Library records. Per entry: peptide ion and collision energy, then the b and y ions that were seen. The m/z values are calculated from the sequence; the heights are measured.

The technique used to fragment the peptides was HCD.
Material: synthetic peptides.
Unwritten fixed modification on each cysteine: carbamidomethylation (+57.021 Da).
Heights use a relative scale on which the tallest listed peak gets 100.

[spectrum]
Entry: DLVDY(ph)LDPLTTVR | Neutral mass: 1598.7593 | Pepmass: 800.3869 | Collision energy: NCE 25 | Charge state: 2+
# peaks
mass=175.119;height=13 [y1]
mass=229.118;height=82 [b2]
mass=274.187;height=4 [y2]
mass=328.187;height=19 [b3]
mass=375.235;height=21 [y3]
mass=443.214;height=10 [b4]
mass=476.283;height=20 [y4]
mass=636.797;height=11 [y10²⁺]
mass=686.243;height=18 [b5]
mass=686.420;height=100 [y6]
mass=799.327;height=9 [b6]
mass=801.446;height=76 [y7]
mass=914.354;height=11 [b7]
mass=914.531;height=30 [y8]
mass=1157.560;height=19 [y9]
mass=1272.587;height=75 [y10]
mass=1371.656;height=4 [y11]

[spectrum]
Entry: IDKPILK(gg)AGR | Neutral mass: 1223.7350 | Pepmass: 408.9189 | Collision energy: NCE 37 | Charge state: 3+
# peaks
mass=175.119;height=23 [y1]
mass=229.118;height=5 [b2]
mass=232.140;height=21 [y2]
mass=273.161;height=1 [y4²⁺]
mass=303.178;height=67 [y3]
mass=329.703;height=3 [y5²⁺]
mass=357.213;height=3 [b3]
mass=386.245;height=2 [y6²⁺]
mass=434.772;height=21 [y7²⁺]
mass=454.266;height=6 [b4]
mass=497.308;height=1 [b8²⁺]
mass=498.819;height=2 [y8²⁺]
mass=545.315;height=54 [y4]
mass=567.350;height=8 [b5]
mass=658.399;height=83 [y5]
mass=680.434;height=1 [b6]
mass=771.484;height=36 [y6]
mass=868.536;height=100 [y7]

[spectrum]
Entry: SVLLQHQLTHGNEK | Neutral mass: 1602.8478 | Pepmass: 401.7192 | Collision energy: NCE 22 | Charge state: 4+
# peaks
mass=147.113;height=1 [y1]
mass=187.108;height=12 [b2]
mass=292.643;height=2 [y5²⁺]
mass=355.181;height=1 [y9³⁺]
mass=397.867;height=2 [y10³⁺]
mass=435.562;height=14 [y11³⁺]
mass=447.220;height=3 [y4]
mass=463.738;height=1 [y8²⁺]
mass=473.256;height=100 [y12³⁺]
mass=506.279;height=4 [y13³⁺]
mass=532.268;height=16 [y9²⁺]
mass=584.279;height=3 [y5]
mass=596.297;height=12 [y10²⁺]
mass=652.839;height=11 [y11²⁺]
mass=685.326;height=2 [y6]